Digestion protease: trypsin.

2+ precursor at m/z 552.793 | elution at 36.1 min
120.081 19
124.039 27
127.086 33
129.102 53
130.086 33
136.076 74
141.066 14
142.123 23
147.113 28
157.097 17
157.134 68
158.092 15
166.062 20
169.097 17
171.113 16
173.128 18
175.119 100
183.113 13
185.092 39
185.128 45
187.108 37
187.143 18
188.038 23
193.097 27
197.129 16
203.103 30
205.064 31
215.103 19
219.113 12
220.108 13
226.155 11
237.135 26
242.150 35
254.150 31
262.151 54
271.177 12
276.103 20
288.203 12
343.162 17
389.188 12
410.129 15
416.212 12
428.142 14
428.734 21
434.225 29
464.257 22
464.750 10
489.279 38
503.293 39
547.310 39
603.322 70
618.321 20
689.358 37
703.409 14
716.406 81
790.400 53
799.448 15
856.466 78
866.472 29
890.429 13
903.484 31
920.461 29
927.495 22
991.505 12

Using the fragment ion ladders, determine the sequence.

The precursor has m/z 552.793 and charge 2+, which gives a neutral mass of 1103.571 Da.

Series: y; read from: C-terminus; start: water plus a proton (19.018):
y1 175.119: +156.101 = R
y2 288.203: +113.084 = L/I
y4 489.279: +201.076 = possibly N + S
y5 603.322: +114.043 = N
y6 716.406: +113.084 = L/I
y8 920.461: +204.055 = possibly C + T, or G + M(+15.99)
y9 991.505: +71.044 = A
From the end of the y ladder to the whole peptide (MH+): 113.07 = L/I

b ladder from the N-terminus, baseline proton = 1.007:
b2 185.128: +184.121 = possibly A + L/I
b3 242.150: +57.022 = G
b4 389.188: +147.038 = M(+15.99)

These steps get as far as LAGM[Oxidation]LN[201.076 Da]LR, leaving the gaps open. Each L may be isoleucine.

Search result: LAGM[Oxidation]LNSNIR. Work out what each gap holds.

201.076 Da is SN, whose residues add up to 201.075.
Calculated mass 1103.576 Da; observed 1103.571 Da.

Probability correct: 99%
Fragment matches: 157.134 a2 | 158.092 y1-NH3 | 175.119 y1 | 185.128 b2 | 242.150 b3 | 271.177 y2-NH3 | 276.103 int AGM[Oxidation] | 288.203 y2 | 389.188 b4 | 489.279 y4 | 603.322 y5 | 716.406 y6 | 799.448 y7-CH4SO | 856.466 y8-CH4SO | 866.472 b9-CH4SO | 920.461 y8 | 991.505 y9